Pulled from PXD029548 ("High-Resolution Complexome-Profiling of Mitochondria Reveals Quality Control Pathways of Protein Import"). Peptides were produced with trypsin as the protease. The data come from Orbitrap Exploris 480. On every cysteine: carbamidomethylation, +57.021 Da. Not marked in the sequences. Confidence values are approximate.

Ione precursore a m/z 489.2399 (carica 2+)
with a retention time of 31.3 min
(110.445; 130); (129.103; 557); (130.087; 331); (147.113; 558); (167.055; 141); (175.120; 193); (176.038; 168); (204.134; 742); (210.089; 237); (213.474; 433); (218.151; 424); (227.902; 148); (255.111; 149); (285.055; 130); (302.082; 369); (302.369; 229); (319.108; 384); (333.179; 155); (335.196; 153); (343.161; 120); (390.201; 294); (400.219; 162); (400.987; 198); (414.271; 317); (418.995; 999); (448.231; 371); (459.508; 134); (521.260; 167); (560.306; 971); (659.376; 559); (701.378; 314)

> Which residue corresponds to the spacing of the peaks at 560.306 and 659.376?
The match is valine (V): gap 99.070, residue mass 99.068.

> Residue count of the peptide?
The peptide has 10 residues.

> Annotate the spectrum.
147.113 is y1 +K; 204.134 is y2 +G; 333.179 is y3 +E; 390.201 is y4 +G; 560.306 is y6 +GL; 659.376 is y7 +V; 319.108 is b3 +NGM[Oxidation]; 129.103 is y1-H2O; 130.087 is y1-NH3; 255.111 is b3-CH4SO; 302.082 is b3-NH3

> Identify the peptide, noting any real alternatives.
NGM[Oxidation]VGLGEGK [0.99]

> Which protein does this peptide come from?
Small ribosomal subunit protein uS5m (MRPS5, P33759), residues 176 to 185.

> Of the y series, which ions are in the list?
y1, y2, y3, y4, y6 and y7.

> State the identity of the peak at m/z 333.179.
What appears at m/z 333.179 is y3, namely the last 3 residues (EGK), charge 1+.